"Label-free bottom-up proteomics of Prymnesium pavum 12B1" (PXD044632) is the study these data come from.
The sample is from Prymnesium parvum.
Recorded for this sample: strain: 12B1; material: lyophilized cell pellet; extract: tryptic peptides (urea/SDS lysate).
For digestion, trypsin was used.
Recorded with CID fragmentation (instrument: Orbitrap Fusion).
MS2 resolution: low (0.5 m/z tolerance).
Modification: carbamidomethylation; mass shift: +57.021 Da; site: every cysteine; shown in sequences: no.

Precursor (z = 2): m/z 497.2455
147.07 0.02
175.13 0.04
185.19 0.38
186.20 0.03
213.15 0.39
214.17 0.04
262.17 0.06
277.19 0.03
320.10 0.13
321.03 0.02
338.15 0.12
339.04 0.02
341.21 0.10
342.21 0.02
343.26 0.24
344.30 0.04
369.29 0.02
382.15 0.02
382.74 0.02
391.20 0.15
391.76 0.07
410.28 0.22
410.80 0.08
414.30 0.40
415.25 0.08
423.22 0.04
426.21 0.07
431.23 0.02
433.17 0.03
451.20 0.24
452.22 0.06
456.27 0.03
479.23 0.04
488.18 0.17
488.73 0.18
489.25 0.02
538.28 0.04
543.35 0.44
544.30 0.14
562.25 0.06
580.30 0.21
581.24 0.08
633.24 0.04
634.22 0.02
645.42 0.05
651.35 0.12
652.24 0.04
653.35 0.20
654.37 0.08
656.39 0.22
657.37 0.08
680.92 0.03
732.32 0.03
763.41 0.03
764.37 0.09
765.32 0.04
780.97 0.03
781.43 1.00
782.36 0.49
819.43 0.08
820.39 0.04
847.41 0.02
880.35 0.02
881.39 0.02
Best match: LVQDFEDK (prob. 99%)
Mods: none; Molecular formula: C44H68N10O16; Calculated mass: 992.4815 Da; Intensity explained: 46%; Bonds covered: 7 of 7; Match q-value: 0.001; Taxon: Prymnesium parvum; Precursor neutral mass: 992.476 Da; Order taken from the database: none
Annotated peaks:
147.07 0.02 [y1]
175.13 0.04 [?]
185.19 0.38 [a2]
186.20 0.03 [?]
213.15 0.39 [b2]
214.17 0.04 [?]
262.17 0.06 [y2]
277.19 0.03 [?]
320.10 0.13 [?]
321.03 0.02 [?]
338.15 0.12 [?]
339.04 0.02 [?]
341.21 0.10 [b3]
342.21 0.02 [?]
343.26 0.24 [?]
344.30 0.04 [?]
369.29 0.02 [?]
382.15 0.02 [?]
382.74 0.02 [?]
391.20 0.15 [y3]
391.76 0.07 [?]
410.28 0.22 [?]
410.80 0.08 [?]
414.30 0.40 [?]
415.25 0.08 [?]
423.22 0.04 [?]
426.21 0.07 [?]
431.23 0.02 [?]
433.17 0.03 [?]
451.20 0.24 [?]
452.22 0.06 [?]
456.27 0.03 [b4]
479.23 0.04 [?]
488.18 0.17 [parent-18^2]
488.73 0.18 [?]
489.25 0.02 [?]
538.28 0.04 [y4]
543.35 0.44 [?]
544.30 0.14 [?]
562.25 0.06 [?]
580.30 0.21 [?]
581.24 0.08 [?]
633.24 0.04 [?]
634.22 0.02 [?]
645.42 0.05 [?]
651.35 0.12 [?]
652.24 0.04 [?]
653.35 0.20 [y5]
654.37 0.08 [y5 M+1]
656.39 0.22 [?]
657.37 0.08 [?]
680.92 0.03 [?]
732.32 0.03 [b6]
763.41 0.03 [y6-18]
764.37 0.09 [y6-17]
765.32 0.04 [y6-17 M+1]
780.97 0.03 [?]
781.43 1.00 [y6]
782.36 0.49 [y6 M+1]
819.43 0.08 [a7]
820.39 0.04 [?]
847.41 0.02 [b7]
880.35 0.02 [y7]
881.39 0.02 [?]